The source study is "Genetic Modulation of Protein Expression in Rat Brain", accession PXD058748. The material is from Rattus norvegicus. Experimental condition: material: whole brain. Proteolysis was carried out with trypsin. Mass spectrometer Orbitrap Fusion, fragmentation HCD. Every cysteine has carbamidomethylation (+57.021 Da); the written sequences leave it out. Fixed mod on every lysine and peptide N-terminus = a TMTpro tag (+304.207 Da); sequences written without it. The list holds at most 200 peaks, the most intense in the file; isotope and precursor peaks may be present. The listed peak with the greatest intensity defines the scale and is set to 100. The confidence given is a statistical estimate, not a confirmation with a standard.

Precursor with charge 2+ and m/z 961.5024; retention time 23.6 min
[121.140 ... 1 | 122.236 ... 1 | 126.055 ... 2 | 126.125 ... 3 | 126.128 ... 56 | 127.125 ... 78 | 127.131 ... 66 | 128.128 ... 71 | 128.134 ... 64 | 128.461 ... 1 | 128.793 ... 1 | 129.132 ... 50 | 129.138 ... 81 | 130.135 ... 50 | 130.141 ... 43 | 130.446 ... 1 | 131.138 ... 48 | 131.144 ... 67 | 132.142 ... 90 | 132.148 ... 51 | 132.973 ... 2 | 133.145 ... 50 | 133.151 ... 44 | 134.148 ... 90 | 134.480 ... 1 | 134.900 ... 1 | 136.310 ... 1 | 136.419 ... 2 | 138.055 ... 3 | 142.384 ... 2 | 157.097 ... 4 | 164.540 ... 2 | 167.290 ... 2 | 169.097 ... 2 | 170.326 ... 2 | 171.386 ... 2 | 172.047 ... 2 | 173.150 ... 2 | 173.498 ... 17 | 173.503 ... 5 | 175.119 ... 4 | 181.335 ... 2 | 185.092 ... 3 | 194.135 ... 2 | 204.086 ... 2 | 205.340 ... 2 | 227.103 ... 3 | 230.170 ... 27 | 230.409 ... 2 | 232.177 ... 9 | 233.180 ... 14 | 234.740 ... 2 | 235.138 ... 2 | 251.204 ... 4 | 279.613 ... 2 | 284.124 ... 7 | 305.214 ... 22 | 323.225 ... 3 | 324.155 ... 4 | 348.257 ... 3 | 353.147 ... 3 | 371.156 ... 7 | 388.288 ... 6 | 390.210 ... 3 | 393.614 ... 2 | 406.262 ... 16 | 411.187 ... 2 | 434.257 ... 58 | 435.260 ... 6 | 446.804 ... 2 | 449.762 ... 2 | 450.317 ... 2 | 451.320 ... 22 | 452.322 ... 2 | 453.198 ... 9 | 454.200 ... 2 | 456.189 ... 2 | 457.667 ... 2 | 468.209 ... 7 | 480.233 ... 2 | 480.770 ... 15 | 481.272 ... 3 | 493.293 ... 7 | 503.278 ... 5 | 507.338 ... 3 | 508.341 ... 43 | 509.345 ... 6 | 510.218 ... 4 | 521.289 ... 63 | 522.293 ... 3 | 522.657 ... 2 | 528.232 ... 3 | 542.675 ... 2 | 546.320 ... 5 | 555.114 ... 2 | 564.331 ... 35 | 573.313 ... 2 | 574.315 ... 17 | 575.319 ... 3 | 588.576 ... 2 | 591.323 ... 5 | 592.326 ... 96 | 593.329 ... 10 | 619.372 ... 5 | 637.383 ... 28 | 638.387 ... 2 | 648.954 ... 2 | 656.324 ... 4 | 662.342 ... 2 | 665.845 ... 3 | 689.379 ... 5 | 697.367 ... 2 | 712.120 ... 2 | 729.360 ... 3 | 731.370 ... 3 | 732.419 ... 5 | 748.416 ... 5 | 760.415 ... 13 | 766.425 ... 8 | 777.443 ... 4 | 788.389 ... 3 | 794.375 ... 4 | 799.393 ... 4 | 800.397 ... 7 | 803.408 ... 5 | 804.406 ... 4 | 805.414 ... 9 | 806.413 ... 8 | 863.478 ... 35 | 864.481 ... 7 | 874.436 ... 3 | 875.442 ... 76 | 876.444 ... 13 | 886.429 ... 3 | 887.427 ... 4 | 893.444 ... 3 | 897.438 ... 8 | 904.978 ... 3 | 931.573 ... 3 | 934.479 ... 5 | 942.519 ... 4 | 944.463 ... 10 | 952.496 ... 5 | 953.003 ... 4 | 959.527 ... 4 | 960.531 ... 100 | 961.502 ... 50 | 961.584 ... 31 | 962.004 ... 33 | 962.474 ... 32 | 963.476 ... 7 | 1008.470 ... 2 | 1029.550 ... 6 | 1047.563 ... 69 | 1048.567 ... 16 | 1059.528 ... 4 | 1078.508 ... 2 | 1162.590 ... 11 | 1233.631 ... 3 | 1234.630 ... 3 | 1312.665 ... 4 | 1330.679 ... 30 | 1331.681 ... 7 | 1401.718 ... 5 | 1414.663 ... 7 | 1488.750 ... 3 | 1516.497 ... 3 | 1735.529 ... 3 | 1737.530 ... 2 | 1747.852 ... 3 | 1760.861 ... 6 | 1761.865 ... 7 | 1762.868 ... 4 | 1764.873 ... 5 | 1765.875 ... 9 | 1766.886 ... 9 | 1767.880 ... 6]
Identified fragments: y1 +K 451.320 | y2 +G 508.341 | y3 +E 637.383 | y4 +E 766.425 | y5 +P 863.478 | y6^2+ +P 480.770 | y7 +S 1047.563 | y8 +D 1162.590 | y9 +A 1233.631 | y10 +P 1330.679 | y10^2+ 665.845 | y11 +A 1401.718 | y12 +S 1488.750 | b1 +E 434.257 | b2 +S 521.289 | b3 +A 592.326 | b4 +P 689.379 | b5 +A 760.415 | b6 +D 875.442 | b8 +SP 1059.528 | b11 +PEE 1414.663 | y3-18 619.372 | y4-18 748.416 | y6-18 942.519 | y7-18 1029.550 | y10-18 1312.665 | b2-18 503.278 | b3-18 574.315 | b7-18 944.463 | a1 406.262 | a2 493.293 | a3 564.331 | a5 732.419 | precursor-18^2+ 952.496 | precursor^2+ 961.502 | int. SP-28 157.097 | int. AP 169.097 | int. SP 185.092 | int. PE 227.103 | int. PAD 284.124 | int. PPE 324.155 | int. PADS 371.156 | int. SPPE 411.187 | int. PPEE 453.198 | int. PADSP 468.209 | int. PPEEG 510.218 | whole tag 305.214 | tag reporter 126.125 | tag reporter 126.128 | tag reporter 127.125 | tag reporter 127.131 | tag reporter 128.128 | tag reporter 128.134 | tag reporter 129.132 | tag reporter 129.138 | tag reporter 130.135 | tag reporter 130.141 | tag reporter 131.138 | tag reporter 131.144 | tag reporter 132.142 | tag reporter 132.148 | tag reporter 133.145 | tag reporter 133.151 | tag reporter 134.148 | b1 iso1 435.260 | y1 iso1 452.322 | int. PPEE iso1 454.200 | y6^2+ iso1 481.272 | y2 iso1 509.345 | b2 iso1 522.293 | b3-18 iso1 575.319 | b3 iso1 593.329 | y3 iso1 638.387 | y5 iso1 864.481 | b6 iso1 876.444 | precursor-18^2+ iso1 953.003 | precursor^2+ iso1 962.004 | y7 iso1 1048.567 | y9 iso1 1234.630 | y10 iso1 1331.681
Leading candidate: ESAPADSPPEEGK (almost certain)
PTMs: only the fixed ones | Formula: C70[13C]14H134N16[15N]4O30 | Theoretical neutral mass: 1920.9926 Da | Backbone bonds with an ion: 12 of 12 | Organism: Rattus norvegicus | Order not shown by the fragments: none